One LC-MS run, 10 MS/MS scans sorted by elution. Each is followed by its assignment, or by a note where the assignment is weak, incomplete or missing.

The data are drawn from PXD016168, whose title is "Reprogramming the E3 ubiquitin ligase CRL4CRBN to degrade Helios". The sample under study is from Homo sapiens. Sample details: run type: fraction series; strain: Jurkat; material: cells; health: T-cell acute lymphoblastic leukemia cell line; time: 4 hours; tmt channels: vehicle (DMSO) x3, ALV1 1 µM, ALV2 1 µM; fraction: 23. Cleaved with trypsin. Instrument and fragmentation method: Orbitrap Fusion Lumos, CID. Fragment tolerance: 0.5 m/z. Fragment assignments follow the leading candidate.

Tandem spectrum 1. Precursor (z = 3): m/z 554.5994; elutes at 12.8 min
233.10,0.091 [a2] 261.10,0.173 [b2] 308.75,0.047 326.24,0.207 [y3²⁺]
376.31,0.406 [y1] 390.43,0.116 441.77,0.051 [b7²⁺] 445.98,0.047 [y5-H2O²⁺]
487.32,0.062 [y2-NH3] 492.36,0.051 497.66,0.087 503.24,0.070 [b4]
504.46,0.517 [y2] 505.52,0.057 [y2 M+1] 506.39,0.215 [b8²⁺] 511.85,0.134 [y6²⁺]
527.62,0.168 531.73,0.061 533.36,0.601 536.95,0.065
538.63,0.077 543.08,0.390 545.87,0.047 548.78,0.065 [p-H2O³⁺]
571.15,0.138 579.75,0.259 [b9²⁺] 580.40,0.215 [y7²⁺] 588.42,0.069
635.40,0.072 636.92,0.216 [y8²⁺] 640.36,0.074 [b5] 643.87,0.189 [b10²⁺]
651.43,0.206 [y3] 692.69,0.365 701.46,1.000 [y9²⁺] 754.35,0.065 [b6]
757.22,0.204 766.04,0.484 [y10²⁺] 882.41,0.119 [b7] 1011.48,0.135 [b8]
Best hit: MEELHNQEM[+15.9949]QK[+229.1629] - very high, 99%
Modifications: oxidation on M9 and a TMT 6/10/11-plex tag on K11
Theoretical neutral mass: 1660.7752 Da
Precursor error: +0.7 ppm
Matched intensity: 66%
Cleavages seen: 10 of 10

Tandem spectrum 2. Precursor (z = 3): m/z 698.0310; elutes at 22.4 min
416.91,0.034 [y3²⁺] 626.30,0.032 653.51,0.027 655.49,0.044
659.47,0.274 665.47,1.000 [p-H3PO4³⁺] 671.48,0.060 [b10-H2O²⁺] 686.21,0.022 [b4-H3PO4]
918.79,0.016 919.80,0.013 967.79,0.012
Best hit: [+229.1629]-S[+79.9663]EEEQSSSSVK[+229.1629]K[+229.1629] - low, 40%; alternatively [+229.1629]-SEEEQS[+79.9663]SSSVK[+229.1629]K[+229.1629] - very low, 5%
The doubt is over which residue is modified.

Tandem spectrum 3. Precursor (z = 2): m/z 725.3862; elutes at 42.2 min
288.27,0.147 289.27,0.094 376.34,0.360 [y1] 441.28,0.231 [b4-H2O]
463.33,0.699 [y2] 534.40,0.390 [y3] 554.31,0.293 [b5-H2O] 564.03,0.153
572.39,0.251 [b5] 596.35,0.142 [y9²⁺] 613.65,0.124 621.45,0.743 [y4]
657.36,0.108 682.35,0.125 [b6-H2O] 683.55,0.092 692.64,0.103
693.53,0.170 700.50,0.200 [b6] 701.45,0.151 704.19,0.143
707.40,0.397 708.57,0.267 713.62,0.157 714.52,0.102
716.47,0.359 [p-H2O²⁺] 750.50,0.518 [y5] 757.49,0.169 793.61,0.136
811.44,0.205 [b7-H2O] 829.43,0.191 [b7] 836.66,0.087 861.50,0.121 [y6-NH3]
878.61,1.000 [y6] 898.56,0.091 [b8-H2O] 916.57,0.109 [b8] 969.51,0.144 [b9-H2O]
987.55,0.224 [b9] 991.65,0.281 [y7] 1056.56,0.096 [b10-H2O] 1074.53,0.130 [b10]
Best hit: EESLIQESASK[+229.1629] - very high, 99%
Modifications: a TMT 6/10/11-plex tag on K11
Theoretical neutral mass: 1448.7561 Da
Precursor error: +1.2 ppm
Matched intensity: 73%
Cleavages seen: 8 of 10

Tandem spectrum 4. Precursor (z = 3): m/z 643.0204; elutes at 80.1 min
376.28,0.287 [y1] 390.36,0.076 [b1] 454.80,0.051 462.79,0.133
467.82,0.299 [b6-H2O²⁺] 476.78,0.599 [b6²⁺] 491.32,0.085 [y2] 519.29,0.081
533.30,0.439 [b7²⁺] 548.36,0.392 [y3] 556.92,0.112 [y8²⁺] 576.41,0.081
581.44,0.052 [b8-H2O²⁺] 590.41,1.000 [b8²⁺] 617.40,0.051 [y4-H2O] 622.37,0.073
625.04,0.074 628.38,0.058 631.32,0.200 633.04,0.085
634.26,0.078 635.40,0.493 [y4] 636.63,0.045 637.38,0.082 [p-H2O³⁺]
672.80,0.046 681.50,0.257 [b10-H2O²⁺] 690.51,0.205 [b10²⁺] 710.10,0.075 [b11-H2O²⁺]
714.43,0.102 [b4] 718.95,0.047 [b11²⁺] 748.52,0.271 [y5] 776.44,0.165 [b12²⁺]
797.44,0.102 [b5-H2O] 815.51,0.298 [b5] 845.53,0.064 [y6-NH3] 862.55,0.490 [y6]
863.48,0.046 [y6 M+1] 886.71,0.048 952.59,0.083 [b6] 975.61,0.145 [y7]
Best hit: [+229.1629]-C[+57.0215]PNLTHLNLSGN[+0.9840]K[+229.1629] - very high, 99%
Modifications: a TMT 6/10/11-plex tag on the N-terminus, carbamidomethylation on C1, deamidation on N12 and a TMT 6/10/11-plex tag on K13
Theoretical neutral mass: 1926.0399 Da
Precursor error: -0.3 ppm
Matched intensity: 86%
Cleavages seen: 10 of 12

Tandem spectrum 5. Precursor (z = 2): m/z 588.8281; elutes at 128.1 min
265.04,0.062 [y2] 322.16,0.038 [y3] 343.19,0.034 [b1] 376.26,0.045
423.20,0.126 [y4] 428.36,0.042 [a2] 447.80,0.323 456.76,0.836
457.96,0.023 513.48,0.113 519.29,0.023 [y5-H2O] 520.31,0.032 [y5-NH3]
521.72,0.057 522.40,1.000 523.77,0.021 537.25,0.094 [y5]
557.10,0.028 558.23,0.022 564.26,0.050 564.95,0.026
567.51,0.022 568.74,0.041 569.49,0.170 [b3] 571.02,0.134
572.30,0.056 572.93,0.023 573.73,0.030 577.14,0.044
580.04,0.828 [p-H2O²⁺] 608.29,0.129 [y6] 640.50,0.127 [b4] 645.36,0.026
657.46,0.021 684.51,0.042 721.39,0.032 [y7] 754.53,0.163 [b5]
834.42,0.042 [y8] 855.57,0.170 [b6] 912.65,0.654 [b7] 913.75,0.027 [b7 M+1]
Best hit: [+229.1629]-ILIANTGMD - very high, 99%
Modifications: a TMT 6/10/11-plex tag on the N-terminus
Theoretical neutral mass: 1175.6423 Da
Precursor error: -0.6 ppm
Matched intensity: 48%
Cleavages seen: 7 of 8

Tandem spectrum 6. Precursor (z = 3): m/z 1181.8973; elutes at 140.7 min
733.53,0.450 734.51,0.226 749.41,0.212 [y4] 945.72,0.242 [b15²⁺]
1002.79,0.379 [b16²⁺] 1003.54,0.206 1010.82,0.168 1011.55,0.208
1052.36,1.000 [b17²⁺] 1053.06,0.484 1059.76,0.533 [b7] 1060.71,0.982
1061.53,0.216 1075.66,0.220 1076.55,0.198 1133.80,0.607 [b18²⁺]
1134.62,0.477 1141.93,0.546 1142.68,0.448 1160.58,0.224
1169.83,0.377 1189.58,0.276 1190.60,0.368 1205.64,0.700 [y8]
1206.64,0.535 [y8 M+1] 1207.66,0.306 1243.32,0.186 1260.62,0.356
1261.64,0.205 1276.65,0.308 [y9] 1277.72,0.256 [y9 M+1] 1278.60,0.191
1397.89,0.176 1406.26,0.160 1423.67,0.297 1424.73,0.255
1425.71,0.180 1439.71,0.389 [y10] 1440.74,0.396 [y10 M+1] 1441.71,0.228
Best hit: [+229.1629]-AHFIMDDPAGNSYLQNVYAPEDDPEM[+15.9949]K[+229.1629] at M+2 - low, 60%; alternatively [+229.1629]-AHFIM[+15.9949]DDPAGNSYLQNVYAPEDDPEMK[+229.1629] at M+2 - very low, 15%; alternatively [+229.1629]-AHFIMDDPAGN[+0.9840]SYLQNVYAPEDDPEM[+15.9949]K[+229.1629] at M+1 - very low, 5%

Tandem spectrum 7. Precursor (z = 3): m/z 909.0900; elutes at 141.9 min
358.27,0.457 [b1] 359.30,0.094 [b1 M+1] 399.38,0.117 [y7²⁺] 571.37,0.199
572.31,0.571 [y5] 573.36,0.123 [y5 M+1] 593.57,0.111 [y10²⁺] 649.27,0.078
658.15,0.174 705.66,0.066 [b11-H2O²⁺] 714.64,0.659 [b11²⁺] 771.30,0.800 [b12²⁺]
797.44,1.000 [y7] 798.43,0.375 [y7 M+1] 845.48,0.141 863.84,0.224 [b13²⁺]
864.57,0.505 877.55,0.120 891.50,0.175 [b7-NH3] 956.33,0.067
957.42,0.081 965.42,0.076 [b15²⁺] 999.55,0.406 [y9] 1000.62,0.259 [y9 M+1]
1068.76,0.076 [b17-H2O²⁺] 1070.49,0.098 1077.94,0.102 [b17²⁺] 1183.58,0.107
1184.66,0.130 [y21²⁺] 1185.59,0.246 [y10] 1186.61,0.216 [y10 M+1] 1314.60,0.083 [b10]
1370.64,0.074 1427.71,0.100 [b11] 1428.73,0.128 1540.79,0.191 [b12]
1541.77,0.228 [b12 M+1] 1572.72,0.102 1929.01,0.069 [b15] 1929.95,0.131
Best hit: [+229.1629]-QPPDSGPMC[+57.0215]DLLWSDPQPQN[+0.9840]GR - moderate, 65%; alternatively [+229.1629]-QPPDSGPMC[+57.0215]DLLWSDPQ[+0.9840]PQNGR - very low, 10%; alternatively [+229.1629]-QPPDSGPMC[+57.0215]DLLWSDPQPQ[+0.9840]NGR - very low, 10%
The doubt is over which residue is modified.

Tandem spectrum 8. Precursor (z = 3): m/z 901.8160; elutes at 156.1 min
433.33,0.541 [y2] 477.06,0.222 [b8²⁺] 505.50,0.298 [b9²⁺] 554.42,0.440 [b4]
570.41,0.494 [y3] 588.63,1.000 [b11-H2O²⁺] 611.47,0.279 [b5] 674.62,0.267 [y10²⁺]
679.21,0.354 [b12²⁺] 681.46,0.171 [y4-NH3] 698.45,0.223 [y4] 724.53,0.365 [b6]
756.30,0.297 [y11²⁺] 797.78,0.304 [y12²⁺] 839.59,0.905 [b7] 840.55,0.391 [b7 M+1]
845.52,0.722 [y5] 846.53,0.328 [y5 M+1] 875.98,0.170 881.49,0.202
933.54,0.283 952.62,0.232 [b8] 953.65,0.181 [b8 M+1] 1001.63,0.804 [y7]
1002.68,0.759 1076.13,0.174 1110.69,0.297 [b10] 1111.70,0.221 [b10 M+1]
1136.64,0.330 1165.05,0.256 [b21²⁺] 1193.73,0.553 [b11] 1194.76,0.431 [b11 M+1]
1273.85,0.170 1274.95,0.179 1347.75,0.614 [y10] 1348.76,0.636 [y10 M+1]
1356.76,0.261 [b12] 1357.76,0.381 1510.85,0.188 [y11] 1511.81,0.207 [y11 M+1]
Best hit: [+229.1629]-GPAVGIDLGTT[-18.0106]YSC[+57.0215]VGVFQHGK[+229.1629] - moderate, 75%; alternatively [+229.1629]-GPAVGIDLGT[-18.0106]TYSC[+57.0215]VGVFQHGK[+229.1629] - very low, 10%
The doubt is over which residue is modified.

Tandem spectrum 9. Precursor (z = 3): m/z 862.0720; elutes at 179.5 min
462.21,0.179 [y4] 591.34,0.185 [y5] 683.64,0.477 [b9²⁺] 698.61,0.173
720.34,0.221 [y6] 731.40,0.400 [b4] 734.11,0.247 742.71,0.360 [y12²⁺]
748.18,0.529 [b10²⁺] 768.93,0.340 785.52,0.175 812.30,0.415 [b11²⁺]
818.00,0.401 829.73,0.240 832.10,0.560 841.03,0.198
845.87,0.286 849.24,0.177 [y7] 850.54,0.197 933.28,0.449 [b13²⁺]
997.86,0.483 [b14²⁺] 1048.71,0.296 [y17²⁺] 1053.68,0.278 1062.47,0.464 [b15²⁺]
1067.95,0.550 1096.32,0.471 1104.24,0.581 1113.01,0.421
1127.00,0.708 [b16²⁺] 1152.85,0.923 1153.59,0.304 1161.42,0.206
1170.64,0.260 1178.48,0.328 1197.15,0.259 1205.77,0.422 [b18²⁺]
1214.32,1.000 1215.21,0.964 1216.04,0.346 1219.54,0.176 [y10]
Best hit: [+229.1629]-MQQNIQELEEQLEEEESAR plus a sodium ion in place of a proton (+21.982 Da), site not determined - high, 90%

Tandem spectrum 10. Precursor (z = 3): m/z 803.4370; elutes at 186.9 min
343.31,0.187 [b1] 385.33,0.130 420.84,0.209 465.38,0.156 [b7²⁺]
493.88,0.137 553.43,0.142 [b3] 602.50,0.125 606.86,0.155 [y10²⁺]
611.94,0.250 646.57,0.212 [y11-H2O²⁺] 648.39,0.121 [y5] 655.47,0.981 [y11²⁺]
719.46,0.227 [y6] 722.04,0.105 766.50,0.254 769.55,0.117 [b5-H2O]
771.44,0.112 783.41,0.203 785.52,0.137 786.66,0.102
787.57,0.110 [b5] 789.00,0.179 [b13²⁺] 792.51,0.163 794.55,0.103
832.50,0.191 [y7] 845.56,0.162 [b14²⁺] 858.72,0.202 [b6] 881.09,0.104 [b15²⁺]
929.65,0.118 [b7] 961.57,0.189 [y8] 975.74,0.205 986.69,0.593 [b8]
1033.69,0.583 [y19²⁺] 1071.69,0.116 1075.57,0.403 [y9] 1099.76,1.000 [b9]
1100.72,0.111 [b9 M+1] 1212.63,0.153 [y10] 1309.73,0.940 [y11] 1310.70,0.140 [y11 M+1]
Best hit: [+229.1629]-IPIFSAAGLPHNEIAAQ[+0.9840]IC[+57.0215]R - high, 90%
Modifications: a TMT 6/10/11-plex tag on the N-terminus, deamidation on Q17 and carbamidomethylation on C19
Theoretical neutral mass: 2407.2885 Da
Precursor error: +0.3 ppm
Matched intensity: 76%
Cleavages seen: 13 of 19